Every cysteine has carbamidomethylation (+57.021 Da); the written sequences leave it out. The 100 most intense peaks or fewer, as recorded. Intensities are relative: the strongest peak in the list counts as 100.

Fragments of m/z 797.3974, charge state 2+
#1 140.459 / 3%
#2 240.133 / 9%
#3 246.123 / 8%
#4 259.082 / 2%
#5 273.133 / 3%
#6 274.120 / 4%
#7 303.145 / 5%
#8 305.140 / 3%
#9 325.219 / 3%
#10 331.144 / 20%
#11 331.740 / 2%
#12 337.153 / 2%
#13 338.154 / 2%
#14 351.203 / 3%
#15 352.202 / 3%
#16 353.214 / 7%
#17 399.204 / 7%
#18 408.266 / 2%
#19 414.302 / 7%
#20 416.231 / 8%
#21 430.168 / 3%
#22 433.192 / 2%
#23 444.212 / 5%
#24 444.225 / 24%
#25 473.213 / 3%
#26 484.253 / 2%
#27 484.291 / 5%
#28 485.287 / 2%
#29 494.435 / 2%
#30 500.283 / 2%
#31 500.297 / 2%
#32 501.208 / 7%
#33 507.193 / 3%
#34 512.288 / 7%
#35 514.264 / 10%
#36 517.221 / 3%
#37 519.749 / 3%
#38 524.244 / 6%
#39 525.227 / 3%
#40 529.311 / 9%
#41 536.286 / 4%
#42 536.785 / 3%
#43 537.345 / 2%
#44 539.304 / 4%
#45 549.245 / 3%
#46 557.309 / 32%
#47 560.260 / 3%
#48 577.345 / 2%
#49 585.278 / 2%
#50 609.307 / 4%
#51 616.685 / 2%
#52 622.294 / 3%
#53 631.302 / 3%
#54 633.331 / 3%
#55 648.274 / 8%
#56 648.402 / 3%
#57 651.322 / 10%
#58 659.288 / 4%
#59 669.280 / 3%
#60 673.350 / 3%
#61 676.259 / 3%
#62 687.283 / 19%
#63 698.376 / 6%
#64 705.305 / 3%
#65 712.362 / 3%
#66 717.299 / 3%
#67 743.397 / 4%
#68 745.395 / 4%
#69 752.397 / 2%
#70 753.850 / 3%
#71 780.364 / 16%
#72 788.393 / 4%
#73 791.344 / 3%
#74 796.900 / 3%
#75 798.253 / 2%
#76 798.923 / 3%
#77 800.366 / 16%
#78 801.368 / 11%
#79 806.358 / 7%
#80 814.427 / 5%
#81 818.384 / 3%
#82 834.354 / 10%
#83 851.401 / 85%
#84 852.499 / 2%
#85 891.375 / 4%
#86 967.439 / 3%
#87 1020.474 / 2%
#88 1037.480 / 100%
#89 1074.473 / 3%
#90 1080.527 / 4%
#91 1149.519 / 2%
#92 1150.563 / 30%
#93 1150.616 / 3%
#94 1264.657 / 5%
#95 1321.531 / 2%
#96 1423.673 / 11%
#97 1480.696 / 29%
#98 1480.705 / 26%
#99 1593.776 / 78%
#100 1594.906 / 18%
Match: LGCLLWAEHYFGK (very strong)
Modified residues: only the fixed ones
Error: -0.5 ppm
Matched intensity: 60%
Observed mass: 1592.780 Da
Identified fragments: internal-CL (274.120), a3 (303.145), b3 (331.144), y3 (351.203), a4 (416.231), internal-EHY (430.168), b4 (444.225), internal-LLWA (484.291), internal-AEHY (501.208), y4 (514.264), a5 (529.311), b5-H2O (539.304), b5 (557.309), b10 2+ (622.294), y5 (651.322), b6 (743.397), y6 (780.364), parent-H2O 2+ (788.393), b7 (814.427), y7 (851.401), y8 (1037.480), b9 (1080.527), y9 (1150.563), y11 (1423.673), y12 (1480.705), parent (1593.776)

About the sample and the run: Protease for the digest: trypsin. The data come from timsTOF Pro.